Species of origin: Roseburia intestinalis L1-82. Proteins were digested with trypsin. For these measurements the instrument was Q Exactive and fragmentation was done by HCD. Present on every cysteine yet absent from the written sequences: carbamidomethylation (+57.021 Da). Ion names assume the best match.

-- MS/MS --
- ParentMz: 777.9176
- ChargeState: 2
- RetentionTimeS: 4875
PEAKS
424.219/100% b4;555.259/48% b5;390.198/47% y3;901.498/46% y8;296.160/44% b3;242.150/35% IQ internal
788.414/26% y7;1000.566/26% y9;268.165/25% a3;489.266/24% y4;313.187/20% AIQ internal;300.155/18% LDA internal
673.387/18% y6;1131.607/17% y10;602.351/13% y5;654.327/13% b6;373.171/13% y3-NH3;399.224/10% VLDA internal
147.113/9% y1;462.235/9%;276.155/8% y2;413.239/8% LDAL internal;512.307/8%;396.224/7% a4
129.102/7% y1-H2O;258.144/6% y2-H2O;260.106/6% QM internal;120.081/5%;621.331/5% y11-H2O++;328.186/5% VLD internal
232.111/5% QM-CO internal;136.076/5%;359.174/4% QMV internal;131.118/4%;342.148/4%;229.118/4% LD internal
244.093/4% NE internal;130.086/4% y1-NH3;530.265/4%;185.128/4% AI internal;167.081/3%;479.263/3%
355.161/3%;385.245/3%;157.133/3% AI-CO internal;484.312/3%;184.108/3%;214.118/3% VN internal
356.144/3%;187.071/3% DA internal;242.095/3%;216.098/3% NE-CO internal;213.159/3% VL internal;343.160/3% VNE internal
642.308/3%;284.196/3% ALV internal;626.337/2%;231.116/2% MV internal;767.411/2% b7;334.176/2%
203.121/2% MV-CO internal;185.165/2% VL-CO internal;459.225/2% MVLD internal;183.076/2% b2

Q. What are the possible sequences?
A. [Gln->pyro-Glu]-QAIQMVLDALVNEK
Reliability: very high, 99%
Close rivals: -

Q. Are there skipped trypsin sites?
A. None present.

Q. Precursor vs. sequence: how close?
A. The error is +5.3 ppm relative to the theoretical m/z of 777.9134.

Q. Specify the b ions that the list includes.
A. b2, b3, b4, b5, b6 and b7.